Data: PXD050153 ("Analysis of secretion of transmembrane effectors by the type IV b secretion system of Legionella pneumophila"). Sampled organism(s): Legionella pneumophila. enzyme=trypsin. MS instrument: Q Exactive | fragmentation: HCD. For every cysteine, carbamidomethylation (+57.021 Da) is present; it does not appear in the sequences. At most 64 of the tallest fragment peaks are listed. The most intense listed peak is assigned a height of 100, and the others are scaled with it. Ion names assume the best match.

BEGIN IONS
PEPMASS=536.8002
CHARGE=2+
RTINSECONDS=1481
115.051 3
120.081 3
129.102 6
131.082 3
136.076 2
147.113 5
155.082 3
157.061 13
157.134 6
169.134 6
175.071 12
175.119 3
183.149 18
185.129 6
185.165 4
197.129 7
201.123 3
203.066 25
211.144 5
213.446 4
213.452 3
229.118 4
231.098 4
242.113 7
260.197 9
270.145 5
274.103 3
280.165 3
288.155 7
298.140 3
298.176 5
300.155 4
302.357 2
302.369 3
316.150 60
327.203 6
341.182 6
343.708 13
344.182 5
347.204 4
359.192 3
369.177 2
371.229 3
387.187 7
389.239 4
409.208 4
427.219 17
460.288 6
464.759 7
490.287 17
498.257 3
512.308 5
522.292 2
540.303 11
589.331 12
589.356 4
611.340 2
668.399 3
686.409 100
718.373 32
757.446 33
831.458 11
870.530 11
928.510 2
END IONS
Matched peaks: 147.113 -> y1 +K; 260.197 -> y2 +L; 389.239 -> y3 +E; 490.287 -> y4 +T; 589.356 -> y5 +V; 686.409 -> y6 +P; 343.708 -> y6^2+; 757.446 -> y7 +A; 870.530 -> y8 +L; 203.066 -> b2 +SD; 316.150 -> b3 +L; 387.187 -> b4 +A; 129.102 -> y1-H2O; 371.229 -> y3-H2O; 668.399 -> y6-H2O; 298.140 -> b3-H2O; 369.177 -> b4-H2O; 175.071 -> a2; 288.155 -> a3; 359.192 -> a4; 157.134 -> int LA-CO; 169.134 -> int PV-CO; 185.129 -> int LA; 197.129 -> int PV; 201.123 -> int VT; 229.118 -> int DL; 231.098 -> int TE; 280.165 -> int PVT-H2O; 298.176 -> int PVT; 300.155 -> int DLA; 344.182 -> int TEL; 427.219 -> int PVTE; 540.303 -> int PVTEL
Match: SDLAPVTELK (0.99)
Theoretical neutral mass: 1071.5812 Da
Share of listed intensity explained: 68%
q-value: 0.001